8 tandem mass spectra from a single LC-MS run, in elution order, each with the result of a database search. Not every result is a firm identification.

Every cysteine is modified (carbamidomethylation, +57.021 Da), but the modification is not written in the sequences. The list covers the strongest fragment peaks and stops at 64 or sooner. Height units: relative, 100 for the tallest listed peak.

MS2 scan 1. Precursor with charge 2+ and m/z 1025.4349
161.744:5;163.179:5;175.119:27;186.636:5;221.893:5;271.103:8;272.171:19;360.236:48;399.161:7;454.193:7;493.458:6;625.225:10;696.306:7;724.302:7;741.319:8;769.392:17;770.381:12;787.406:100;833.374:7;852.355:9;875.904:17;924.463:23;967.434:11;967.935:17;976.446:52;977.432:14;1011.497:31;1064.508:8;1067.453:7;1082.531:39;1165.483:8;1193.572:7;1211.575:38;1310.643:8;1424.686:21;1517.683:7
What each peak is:
175.119 → y1
271.103 → b3-H3PO4
360.236 → y3
399.161 → b4-H3PO4
741.319 → b7-H3PO4
769.392 → y7-H2O
770.381 → y7-NH3
787.406 → y7
875.904 → y16-H3PO4++
924.463 → y8
976.446 → prec-H3PO4++
1011.497 → y9
1082.531 → y10
1165.483 → b11-H3PO4
1193.572 → y11-H2O
1211.575 → y11
1310.643 → y12
1424.686 → y13
Candidate sequences:
1. SNS(ph)QENVEASHPSQDGKR - 95%
Mass error: +0.2 ppm
Precursor neutral mass: 2048.855 Da

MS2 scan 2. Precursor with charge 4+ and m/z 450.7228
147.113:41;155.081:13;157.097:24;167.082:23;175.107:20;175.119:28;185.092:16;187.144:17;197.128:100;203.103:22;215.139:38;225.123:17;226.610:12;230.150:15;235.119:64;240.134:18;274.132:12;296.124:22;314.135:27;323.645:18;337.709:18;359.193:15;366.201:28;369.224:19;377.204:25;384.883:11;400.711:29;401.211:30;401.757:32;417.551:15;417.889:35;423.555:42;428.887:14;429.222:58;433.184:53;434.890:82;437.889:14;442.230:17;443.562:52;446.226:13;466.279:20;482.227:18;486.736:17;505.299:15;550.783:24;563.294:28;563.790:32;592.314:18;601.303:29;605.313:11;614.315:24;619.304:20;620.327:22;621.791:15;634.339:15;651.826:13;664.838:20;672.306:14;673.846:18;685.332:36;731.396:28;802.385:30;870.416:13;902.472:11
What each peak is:
147.113 → y1
215.139 → a2
225.123 → b2-H2O
359.193 → y3-H2O
366.201 → y6++
377.204 → y3
400.711 → y7-H3PO4++
401.211 → y7-H3PO4++ iso1
446.226 → prec-H2O++++
482.227 → y12+++
505.299 → y4
621.791 → y10++
634.339 → y5
672.306 → y11++
673.846 → y12-H3PO4++
731.396 → y6
902.472 → b8
Candidate sequences:
1. ELITTKDTS(ph)PEKTEK - 98%
Mass error: +1.1 ppm
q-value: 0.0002
Precursor neutral mass: 1798.862 Da

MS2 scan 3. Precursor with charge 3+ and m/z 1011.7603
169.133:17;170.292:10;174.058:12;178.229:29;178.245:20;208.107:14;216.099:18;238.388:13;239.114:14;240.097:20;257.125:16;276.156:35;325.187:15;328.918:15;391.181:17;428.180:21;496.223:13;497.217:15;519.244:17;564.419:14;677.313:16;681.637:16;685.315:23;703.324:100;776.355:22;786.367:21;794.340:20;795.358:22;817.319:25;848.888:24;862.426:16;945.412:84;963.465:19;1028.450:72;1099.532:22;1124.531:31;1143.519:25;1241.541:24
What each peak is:
174.058 → b1
216.099 → internal-QS
257.125 → internal-QQ
276.156 → y2
325.187 → internal-PVQ
391.181 → y3
428.180 → internal-PSGAD
519.244 → y5
677.313 → b12-NH3++
685.315 → y7-H2O
703.324 → y7
786.367 → y8-H3PO4
817.319 → b7
848.888 → b15-NH3++
945.412 → b8
1028.450 → b9-H2O
1143.519 → b10
Candidate sequences:
1. (ac)-MEEGGRDKTPVQSQQPS(ph)ATT(ph)PSGADEK - 45%
2. (ac)-MEEGGRDKT(ph)PVQSQQPSATT(ph)PSGADEK - 15%
3. (ac)-MEEGGRDKTPVQS(ph)QQPSATT(ph)PSGADEK - 10%
4. (ac)-MEEGGRDKTPVQSQQPSAT(ph)T(ph)PSGADEK - 5%
Same sequence; the site is what is uncertain.
Precursor neutral mass: 3032.259 Da

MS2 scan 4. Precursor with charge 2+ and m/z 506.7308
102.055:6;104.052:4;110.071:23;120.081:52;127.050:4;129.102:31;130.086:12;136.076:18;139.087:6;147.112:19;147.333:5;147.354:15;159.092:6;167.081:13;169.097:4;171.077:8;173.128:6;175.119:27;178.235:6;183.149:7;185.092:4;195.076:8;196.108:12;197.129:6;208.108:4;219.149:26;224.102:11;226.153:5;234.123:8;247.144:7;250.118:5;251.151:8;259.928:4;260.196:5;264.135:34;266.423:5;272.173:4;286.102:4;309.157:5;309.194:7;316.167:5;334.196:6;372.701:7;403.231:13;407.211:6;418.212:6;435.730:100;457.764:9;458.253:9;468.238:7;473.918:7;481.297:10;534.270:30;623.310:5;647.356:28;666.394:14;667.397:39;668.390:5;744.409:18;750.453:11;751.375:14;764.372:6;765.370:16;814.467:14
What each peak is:
104.052 → M immonium
171.077 → b2-H3PO4
175.119 → y1
403.231 → y3
534.270 → y4
647.356 → y5
744.409 → y6
Candidate sequences:
1. TS(ph)PLMLDR - 95%
Mass error: +1.0 ppm
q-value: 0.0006
Precursor neutral mass: 1011.447 Da

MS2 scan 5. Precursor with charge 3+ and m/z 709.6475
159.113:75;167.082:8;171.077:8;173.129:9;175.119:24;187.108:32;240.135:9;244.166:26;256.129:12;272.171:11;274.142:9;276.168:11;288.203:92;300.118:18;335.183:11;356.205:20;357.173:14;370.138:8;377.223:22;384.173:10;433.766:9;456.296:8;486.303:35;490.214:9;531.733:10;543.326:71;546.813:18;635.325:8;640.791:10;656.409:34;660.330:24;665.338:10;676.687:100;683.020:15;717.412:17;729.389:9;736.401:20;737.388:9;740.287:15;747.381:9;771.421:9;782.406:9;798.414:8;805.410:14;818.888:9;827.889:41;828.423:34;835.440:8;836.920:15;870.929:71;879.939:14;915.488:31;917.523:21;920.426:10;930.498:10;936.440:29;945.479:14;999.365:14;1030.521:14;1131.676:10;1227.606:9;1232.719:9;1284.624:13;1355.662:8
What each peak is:
159.113 → a2
175.119 → y1
187.108 → b2
256.129 → b3-H2O
274.142 → b3
276.168 → y2
300.118 → internal-PSD
357.173 → b4-H2O
377.223 → y7-H2O++
486.303 → y4
543.326 → y5
656.409 → y6
827.889 → y17-H3PO4++
915.488 → y9
1030.521 → y10
1227.606 → y12-H3PO4
1284.624 → y13-H3PO4
1355.662 → y14-H3PO4
Candidate sequences:
1. SVSTPSDAGS(ph)QDSGDLGPLTR - 90%
2. SVSTPS(ph)DAGSQDSGDLGPLTR - 5%
Same sequence; the site is what is uncertain.
Mass error: +2.0 ppm
Precursor neutral mass: 2125.921 Da

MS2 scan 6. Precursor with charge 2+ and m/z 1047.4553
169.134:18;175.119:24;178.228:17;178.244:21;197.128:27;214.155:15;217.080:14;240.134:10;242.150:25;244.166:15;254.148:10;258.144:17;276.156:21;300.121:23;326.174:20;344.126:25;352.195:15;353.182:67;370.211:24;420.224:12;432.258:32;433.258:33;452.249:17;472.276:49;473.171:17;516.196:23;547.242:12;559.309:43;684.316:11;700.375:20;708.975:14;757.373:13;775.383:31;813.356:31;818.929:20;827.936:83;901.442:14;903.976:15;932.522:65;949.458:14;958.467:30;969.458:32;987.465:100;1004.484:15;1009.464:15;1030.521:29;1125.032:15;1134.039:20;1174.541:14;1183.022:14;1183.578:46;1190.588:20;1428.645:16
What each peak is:
244.166 → a3
254.148 → b3-H2O
258.144 → y2-H2O
276.156 → y2
300.121 → internal-PDS
326.174 → internal-EPV
344.126 → internal-PMD
472.276 → y4
473.171 → internal-PMDE
516.196 → internal-PDSES
559.309 → y5
757.373 → y7-H2O
775.383 → y7
969.458 → y9-H2O
987.465 → y9
1009.464 → b10-H3PO4
1183.578 → y11
Candidate sequences:
1. ASLS(ph)PMDEPVPDSESPVEK - 85%
Mass error: +2.3 ppm
Precursor neutral mass: 2092.896 Da

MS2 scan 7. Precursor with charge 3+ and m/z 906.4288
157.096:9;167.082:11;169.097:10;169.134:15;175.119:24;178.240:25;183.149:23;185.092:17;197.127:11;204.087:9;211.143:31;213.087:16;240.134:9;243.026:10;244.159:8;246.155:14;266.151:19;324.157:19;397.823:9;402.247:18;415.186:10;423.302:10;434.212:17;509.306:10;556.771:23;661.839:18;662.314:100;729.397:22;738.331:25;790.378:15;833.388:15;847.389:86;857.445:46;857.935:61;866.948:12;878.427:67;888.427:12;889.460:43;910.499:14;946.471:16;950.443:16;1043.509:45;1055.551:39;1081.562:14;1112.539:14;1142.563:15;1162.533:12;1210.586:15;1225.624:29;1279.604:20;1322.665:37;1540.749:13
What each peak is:
157.096 → internal-VG
167.082 → internal-SP-H2O
169.134 → internal-PV-CO
175.119 → y1
183.149 → a2
185.092 → internal-SP
197.127 → internal-PV
211.143 → b2
246.155 → y2
423.302 → b4
434.212 → y4
509.306 → internal-PIVAQ
556.771 → y11-H3PO4++
661.839 → y13-H3PO4++
662.314 → y6
790.378 → y7
847.389 → y8
946.471 → y9
1043.509 → y10
1081.562 → b10
1112.539 → y11-H3PO4
1210.586 → b11
1225.624 → y12-H3PO4
1279.604 → b12-H2O
1322.665 → y13-H3PO4
Candidate sequences:
1. IPIVAQNSEEESPLS(ph)PVGQPMGMAR - 99%
Mass error: +1.6 ppm
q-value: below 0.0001
Precursor neutral mass: 2716.265 Da

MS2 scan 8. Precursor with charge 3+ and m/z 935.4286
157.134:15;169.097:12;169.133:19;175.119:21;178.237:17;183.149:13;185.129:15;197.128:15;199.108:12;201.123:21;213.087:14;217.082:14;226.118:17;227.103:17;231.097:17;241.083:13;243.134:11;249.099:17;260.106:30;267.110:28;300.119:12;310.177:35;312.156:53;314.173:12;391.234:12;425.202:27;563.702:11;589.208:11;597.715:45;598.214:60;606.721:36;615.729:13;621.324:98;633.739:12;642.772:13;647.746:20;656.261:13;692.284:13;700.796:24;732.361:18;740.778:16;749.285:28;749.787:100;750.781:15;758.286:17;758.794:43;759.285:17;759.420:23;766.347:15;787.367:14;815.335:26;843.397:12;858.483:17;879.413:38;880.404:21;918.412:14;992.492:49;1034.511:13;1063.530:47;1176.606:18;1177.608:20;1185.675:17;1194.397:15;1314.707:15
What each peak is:
157.134 → internal-LA-CO
169.133 → internal-PV-CO
185.129 → internal-LA
197.128 → internal-PV
199.108 → internal-EP-CO
201.123 → internal-VT
213.087 → internal-TE-H2O
217.082 → internal-ES
227.103 → internal-EP
231.097 → internal-TE
243.134 → internal-LE
249.099 → b2-H2O
267.110 → b2
310.177 → y2
312.156 → internal-PVD
314.173 → internal-ALE
425.202 → y3
563.702 → b9-NH3++
606.721 → b10-H2O++
615.729 → b10++
621.324 → y5
656.261 → b11-H2O++
732.361 → y6-H2O
749.285 → b13-H2O++
749.787 → b13-NH3++
758.286 → b13++
815.335 → b7-H3PO4
879.413 → y7
992.492 → y8
1063.530 → y9
1176.606 → y10
1177.608 → y10 iso1
Candidate sequences:
1. EHS(ph)NEHVTESVADLLALEEPVDYK - 65%
2. EHSNEHVT(ph)ESVADLLALEEPVDYK - 10%
3. EHSNEHVTES(ph)VADLLALEEPVDYK - 10%
Same sequence; the site is what is uncertain.
Precursor neutral mass: 2803.264 Da

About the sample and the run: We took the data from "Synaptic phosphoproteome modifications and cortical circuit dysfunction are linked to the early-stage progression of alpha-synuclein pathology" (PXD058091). Sample species: Mus musculus. Recorded for this sample: strain: C57; material: sensorimotor cortex homogenate; treatment: monomeric alpha-synuclein (control); time: 3 months post-injection; extract: phosphopeptide enrichment (PolyMAC). Protein digestion was performed with trypsin. Peptides were fragmented with HCD and the spectra were recorded on Orbitrap Fusion Lumos.